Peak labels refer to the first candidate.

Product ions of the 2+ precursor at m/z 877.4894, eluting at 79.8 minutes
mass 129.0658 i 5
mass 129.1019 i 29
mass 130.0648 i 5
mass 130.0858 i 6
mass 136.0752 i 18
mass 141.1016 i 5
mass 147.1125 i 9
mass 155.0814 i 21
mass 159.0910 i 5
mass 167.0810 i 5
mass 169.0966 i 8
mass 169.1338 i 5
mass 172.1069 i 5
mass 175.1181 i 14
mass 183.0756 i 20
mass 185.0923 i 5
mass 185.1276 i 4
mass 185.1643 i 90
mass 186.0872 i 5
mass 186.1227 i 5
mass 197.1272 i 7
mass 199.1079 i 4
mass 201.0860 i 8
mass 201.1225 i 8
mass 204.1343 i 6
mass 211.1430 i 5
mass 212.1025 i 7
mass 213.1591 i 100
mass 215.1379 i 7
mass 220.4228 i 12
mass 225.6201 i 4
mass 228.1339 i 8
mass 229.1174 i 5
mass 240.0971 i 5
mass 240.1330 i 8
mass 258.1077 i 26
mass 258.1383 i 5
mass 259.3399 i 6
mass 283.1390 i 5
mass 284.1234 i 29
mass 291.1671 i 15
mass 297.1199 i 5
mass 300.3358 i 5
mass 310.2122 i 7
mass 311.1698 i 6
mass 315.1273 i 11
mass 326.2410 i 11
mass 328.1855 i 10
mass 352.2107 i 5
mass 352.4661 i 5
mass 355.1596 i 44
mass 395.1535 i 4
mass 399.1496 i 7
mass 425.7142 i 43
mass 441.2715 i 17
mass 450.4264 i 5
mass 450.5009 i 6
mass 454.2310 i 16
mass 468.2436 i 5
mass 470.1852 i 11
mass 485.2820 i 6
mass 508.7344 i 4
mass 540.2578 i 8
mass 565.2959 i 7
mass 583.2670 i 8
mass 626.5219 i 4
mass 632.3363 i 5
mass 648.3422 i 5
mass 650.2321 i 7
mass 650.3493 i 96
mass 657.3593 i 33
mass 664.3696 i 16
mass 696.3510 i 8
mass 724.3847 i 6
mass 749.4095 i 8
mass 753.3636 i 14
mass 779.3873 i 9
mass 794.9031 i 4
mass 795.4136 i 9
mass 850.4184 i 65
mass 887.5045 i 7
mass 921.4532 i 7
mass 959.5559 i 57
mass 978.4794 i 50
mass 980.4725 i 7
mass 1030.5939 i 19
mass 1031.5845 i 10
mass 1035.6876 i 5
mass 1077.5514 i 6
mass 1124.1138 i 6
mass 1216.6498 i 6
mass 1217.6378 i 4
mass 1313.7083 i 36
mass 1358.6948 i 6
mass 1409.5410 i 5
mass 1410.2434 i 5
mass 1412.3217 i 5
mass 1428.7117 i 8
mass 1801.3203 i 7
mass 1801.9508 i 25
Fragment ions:
- 147.1125: y1 +K
- 204.1343: y2 +G
- 291.1671: y3 +S
- 454.2310: y4 +Y
- 650.3493: y6 +PV
- 749.4095: y7 +V
- 959.5559: y9 +PL
- 1030.5939: y10 +A
- 1216.6498: y12 +GE
- 1313.7083: y13 +P
- 657.3593: y13++
- 1428.7117: y14 +D
- 213.1591: b2 +LV
- 326.2410: b3 +L
- 441.2715: b4 +D
- 724.3847: b7 +PGE
- 795.4136: b8 +A
- 129.1019: y1-H2O
- 130.0858: y1-NH3
- 186.1227: y2-H2O
- 632.3363: y6-H2O
- 648.3422: y13-H2O++
- 185.1643: a2
- 141.1016: internal AP-CO
- 155.0814: internal PG
- 169.0966: internal AP
- 169.1338: internal VP-CO
- 183.0756: internal EA-H2O
- 197.1272: internal VP
- 201.0860: internal EA
- 201.1225: internal LD-CO
- 211.1430: internal PL
- 229.1174: internal LD
- 240.0971: internal GEA-H2O
- 258.1077: internal GEA
- 284.1234: internal PGE
- 310.2122: internal PLV
- 328.1855: internal VLD
- 355.1596: internal PGEA
- 399.1496: internal DPGE
- 565.2959: internal PGEAPL
- 136.0752: immonium Y
Leading candidate: LVLDPGEAPLVPVYSGK
Match confidence: confident, 99%
Modified residues: none; Theoretical neutral mass: 1752.9662 Da; Matched intensity: 61%; Backbone bonds with an ion: 12 of 16; Precursor neutral mass: 1752.964 Da; Order not shown by the fragments: L1-V2, G6-E7, P9-L10, P12-V13

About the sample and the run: Source species: Homo sapiens. Digestion was done with trypsin. Instrument and fragmentation method: Q Exactive HF-X, HCD.